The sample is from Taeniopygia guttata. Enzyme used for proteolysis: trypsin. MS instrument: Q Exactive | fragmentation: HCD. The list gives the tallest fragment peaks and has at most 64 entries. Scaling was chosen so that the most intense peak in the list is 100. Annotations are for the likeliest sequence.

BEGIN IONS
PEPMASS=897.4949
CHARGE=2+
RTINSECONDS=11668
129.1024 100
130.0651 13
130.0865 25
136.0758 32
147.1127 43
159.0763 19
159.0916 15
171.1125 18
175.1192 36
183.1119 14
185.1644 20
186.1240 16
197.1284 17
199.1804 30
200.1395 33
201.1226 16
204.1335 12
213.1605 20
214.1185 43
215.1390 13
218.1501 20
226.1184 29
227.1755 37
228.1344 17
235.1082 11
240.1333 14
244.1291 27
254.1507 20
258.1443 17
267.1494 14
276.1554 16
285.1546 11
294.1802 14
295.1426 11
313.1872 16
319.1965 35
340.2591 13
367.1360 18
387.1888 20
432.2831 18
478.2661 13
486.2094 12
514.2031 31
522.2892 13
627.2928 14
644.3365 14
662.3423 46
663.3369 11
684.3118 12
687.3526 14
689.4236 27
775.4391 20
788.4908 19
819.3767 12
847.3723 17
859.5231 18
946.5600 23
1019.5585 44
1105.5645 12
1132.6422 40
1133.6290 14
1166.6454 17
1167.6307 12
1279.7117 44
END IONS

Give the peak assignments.
y1 +K at 147.1127, y2 +A at 218.1501, y3 +T at 319.1965, y4 +L at 432.2831, y7 +GTV at 689.4236, y8 +V at 788.4908, y9 +A at 859.5231, y10 +C[Carbamidomethyl] at 1019.5585, y11 +L at 1132.6422, y12 +F at 1279.7117, b2 +AS at 159.0763, b4 +LD at 387.1888, b6 +KF at 662.3423, b7 +L at 775.4391, b10 +C[Carbamidomethyl]AV at 1105.5645, y1-H2O at 129.1024, y1-NH3 at 130.0865, y2-H2O at 200.1395, y2-NH3 at 201.1226, b3-H2O at 254.1507, b6-H2O at 644.3365, int AVG at 228.1344, int VGT-H2O at 240.1333, int VGT at 258.1443

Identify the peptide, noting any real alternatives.
ASLDKFLC[Carbamidomethyl]AVGTVLTAK, 0.99

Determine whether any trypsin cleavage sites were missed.
Missed cleavages: 1; C-terminal to K5.

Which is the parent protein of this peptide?
Hemoglobin alpha, subunit A (HBAA, B5G3P7), residues 124 to 140.

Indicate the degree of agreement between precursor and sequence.
Calculated m/z: 897.4951; error: -0.3 ppm.

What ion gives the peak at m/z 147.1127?
m/z 147.1127 is y1: the last residue (K), charge 1+.